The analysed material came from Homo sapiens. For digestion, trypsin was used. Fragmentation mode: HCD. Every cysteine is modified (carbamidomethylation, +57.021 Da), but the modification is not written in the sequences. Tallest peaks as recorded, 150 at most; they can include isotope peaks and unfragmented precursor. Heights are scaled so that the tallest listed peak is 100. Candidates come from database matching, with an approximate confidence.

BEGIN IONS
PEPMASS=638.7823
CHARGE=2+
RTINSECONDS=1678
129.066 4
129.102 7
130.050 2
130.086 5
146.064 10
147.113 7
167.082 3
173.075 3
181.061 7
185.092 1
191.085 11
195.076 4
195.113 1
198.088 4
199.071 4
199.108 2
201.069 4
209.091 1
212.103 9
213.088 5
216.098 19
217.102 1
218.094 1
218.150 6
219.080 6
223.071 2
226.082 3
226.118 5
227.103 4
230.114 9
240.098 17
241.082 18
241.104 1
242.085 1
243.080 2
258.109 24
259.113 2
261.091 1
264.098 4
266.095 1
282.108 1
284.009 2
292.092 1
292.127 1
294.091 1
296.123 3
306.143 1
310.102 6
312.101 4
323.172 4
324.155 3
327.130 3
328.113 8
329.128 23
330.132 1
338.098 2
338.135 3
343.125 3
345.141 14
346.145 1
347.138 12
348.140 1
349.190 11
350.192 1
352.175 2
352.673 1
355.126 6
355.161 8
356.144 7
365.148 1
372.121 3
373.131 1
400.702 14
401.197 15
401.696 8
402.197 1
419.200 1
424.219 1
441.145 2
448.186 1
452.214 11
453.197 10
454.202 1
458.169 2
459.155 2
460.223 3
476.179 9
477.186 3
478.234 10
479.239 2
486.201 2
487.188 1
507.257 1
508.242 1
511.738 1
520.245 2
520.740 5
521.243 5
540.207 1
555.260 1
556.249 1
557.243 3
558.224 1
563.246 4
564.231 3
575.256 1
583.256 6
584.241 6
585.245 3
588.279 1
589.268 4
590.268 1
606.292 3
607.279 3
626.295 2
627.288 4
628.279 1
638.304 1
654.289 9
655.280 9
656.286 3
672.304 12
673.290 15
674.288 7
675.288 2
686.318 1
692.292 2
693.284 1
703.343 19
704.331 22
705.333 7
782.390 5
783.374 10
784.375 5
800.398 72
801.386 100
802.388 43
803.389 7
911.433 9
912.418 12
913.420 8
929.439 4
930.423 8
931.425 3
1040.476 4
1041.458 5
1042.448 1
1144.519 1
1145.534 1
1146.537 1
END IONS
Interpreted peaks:
| m/z | ion |
|---|---|
| 147.11 | y1 +K |
| 218.15 | y2 +A |
| 349.19 | y3 +M |
| 478.23 | y4 +E |
| 606.29 | y5 +Q |
| 703.34 | y6 +P |
| 352.18 | y6^2 |
| 800.40 | y7 +P |
| 400.70 | y7^2 |
| 929.44 | y8 +E |
| 219.08 | b2 +MS |
| 347.14 | b3 +Q |
| 476.18 | b4 +E |
| 129.10 | y1-H2O |
| 130.09 | y1-NH3 |
| 460.22 | y4-H2O |
| 588.28 | y5-H2O |
| 589.27 | y5-NH3 |
| 686.32 | y6-NH3 |
| 782.39 | y7-H2O |
| 783.37 | y7-NH3 |
| 911.43 | y8-H2O |
| 912.42 | y8-NH3 |
| 1040.48 | y9-NH3 |
| 520.25 | y9-H2O^2 |
| 520.74 | y9-NH3^2 |
| 201.07 | b2-H2O |
| 329.13 | b3-H2O |
| 458.17 | b4-H2O |
| 459.16 | b4-NH3 |
| 191.09 | a2 |
| 448.19 | a4 |
| 306.14 | internal EPP-H2O |
| 323.17 | internal PPQ |
| 324.16 | internal EPP |
| 327.13 | internal SQE-H2O |
| 345.14 | internal SQE |
| 355.16 | internal QEP |
| 452.21 | internal QEPP |
| 486.20 | internal PQEM |
| 557.24 | internal PQEMA |
| 583.26 | internal PPQEM |
| 654.29 | internal PPQEMA |
| 330.13 | b3-H2O 13C |
| 346.15 | internal SQE 13C |
| 348.14 | b3 13C |
| 350.19 | y3 13C |
| 477.19 | b4 13C |
| 479.24 | y4 13C |
| 521.24 | y9-NH3^2 13C |
| 590.27 | y5-NH3 13C |
| 784.38 | y7-NH3 13C |
| 913.42 | y8-NH3 13C |
First choice: MSQEPPQEMAK with an M+1 precursor
Match probability: 0.75
Not ruled out: MSQEPPQ[Deamidated]EMAK [0.15]
From protein: Platelet-derived growth factor receptor beta (PDGFRB, P09619); Protein positions: 65-75; Protein's organism: Homo sapiens